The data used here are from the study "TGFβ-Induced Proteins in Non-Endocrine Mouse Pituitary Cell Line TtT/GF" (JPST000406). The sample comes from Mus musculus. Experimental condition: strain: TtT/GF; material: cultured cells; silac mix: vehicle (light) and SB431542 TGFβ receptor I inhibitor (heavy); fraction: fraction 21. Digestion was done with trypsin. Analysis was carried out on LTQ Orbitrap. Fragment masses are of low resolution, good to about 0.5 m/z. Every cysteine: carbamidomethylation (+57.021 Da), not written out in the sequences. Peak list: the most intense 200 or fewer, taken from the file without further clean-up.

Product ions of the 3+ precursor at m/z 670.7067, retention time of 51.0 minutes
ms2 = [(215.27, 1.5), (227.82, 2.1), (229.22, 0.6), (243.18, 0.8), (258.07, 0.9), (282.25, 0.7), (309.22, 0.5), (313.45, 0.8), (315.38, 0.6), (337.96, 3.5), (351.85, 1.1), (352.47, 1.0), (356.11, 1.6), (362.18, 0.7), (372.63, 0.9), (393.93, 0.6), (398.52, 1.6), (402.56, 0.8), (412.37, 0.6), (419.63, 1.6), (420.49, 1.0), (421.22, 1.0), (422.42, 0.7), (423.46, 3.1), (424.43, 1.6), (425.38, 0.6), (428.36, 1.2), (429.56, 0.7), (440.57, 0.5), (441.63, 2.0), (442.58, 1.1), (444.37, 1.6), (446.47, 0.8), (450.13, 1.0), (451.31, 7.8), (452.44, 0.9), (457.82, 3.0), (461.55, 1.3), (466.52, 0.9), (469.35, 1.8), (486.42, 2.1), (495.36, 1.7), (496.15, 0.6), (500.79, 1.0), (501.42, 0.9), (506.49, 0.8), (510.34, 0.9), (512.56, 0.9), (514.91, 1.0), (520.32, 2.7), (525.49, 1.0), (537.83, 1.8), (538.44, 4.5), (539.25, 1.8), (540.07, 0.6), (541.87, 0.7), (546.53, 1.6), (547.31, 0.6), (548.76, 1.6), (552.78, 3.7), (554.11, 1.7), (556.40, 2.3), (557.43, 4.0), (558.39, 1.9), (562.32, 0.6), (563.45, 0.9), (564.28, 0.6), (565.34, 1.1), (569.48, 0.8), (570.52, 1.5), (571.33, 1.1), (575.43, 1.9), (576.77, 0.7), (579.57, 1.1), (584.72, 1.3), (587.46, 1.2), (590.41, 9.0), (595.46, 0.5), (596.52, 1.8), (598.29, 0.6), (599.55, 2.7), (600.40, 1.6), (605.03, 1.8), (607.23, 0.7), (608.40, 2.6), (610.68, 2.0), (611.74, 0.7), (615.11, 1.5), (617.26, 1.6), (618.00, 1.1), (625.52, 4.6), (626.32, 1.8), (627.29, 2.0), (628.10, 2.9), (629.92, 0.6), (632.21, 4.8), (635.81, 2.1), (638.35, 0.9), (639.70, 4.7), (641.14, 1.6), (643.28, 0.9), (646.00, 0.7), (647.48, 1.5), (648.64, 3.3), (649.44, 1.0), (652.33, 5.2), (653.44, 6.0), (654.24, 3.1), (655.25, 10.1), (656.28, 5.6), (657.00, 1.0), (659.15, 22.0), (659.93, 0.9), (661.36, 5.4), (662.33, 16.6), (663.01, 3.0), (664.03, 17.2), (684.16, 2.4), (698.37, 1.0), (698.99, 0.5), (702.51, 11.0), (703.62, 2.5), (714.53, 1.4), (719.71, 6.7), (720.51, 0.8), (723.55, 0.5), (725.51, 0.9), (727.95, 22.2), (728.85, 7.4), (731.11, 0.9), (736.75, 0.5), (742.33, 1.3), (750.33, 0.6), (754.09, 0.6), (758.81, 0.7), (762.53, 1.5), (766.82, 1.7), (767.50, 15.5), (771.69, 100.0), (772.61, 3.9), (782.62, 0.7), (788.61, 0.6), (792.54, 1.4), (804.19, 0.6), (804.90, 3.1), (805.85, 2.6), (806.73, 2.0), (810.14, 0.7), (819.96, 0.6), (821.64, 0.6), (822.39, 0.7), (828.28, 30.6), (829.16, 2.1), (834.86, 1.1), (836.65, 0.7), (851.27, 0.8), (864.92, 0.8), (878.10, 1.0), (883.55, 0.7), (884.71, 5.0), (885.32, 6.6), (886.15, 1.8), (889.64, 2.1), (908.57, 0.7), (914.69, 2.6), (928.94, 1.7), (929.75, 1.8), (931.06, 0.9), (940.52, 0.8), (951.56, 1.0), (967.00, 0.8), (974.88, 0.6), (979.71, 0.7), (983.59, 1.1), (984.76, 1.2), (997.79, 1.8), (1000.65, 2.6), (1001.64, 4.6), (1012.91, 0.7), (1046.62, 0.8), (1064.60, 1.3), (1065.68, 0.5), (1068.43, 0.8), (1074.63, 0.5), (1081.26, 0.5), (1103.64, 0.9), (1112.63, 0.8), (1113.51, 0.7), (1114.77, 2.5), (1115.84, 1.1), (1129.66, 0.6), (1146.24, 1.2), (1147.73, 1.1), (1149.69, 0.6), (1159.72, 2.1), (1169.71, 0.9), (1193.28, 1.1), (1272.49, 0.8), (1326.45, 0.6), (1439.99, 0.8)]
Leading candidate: ELLLSQPGTAANIPSHVTR(+6) [99%]
Modifications: a heavy SILAC label on R19 | Formula: C81[13C]6H146N26O28 | Theoretical neutral mass: 2009.1001 Da | Precursor mass error: -0.9 ppm | Explained intensity: 37% | Backbone bonds with an ion: 7 of 18 | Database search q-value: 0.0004 | Protein's organism: Mus musculus
Peak assignments: 451.31 b4-H2O, 452.44 b4-H2O isotope, 556.40 b5, 590.41 y17(3+), 664.03 y13(2+), 702.51 y6, 727.95 y14(2+), 771.69 y15(2+), 828.28 y16(2+), 884.71 y17(2+), 1000.65 y9